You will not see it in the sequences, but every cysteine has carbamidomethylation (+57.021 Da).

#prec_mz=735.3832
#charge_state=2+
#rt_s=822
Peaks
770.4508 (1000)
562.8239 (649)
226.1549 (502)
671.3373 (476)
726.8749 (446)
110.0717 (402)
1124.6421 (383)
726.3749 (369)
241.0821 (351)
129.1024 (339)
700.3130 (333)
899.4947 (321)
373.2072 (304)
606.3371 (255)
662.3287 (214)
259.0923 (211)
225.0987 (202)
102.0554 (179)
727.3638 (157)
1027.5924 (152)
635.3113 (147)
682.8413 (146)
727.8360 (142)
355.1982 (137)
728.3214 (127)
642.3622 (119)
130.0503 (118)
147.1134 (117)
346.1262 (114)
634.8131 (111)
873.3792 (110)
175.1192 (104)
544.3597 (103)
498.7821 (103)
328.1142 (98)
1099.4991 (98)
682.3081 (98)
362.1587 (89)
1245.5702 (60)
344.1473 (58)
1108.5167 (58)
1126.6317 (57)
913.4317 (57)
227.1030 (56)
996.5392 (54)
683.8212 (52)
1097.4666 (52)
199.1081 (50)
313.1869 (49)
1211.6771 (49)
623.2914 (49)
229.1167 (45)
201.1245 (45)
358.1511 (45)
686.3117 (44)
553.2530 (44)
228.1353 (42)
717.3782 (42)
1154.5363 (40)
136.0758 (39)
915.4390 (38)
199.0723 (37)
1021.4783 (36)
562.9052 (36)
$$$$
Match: [Acetyl]-SESPKEPEQLRK (99%)
Modifications: acetylation on the N-terminus
Chemical formula: C62H104N18O23
Monoisotopic mass: 1468.7522 Da
Cleavages seen: 8 of 11
Observed mass: 1468.752 Da
Order not fixed by the main ion series: P7-E8, Q9-R11
Marked peaks:
ion	m/z
a1	102.0554
y1-H2O	129.1024
b1	130.0503
y1	147.1134
int(EP-CO)	199.1081
int(PK)	226.1549
int(EP)	227.1030
b2-H2O	241.0821
b2	259.0923
int(SPK)	313.1869
b3-H2O	328.1142
b3	346.1262
int(PKE)	355.1982
y4	544.3597
b5-H2O	553.2530
y9++	562.8239
y10++	606.3371
b11++	662.3287
b6-H2O	682.3081
b6	700.3130
precursor-H2O++	726.3749
precursor-NH3++	726.8749
y6	770.4508
y7	899.4947
y8	1027.5924
y9	1124.6421
y10	1211.6771

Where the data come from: The sample is from Homo sapiens. Sample details: run type: fraction series; strain: MHCC97H; material: cells; health: hepatocellular carcinoma; method: Q Exactive, data-dependent LC-MS/MS; fraction: fraction 16. Fragmentation technique: HCD.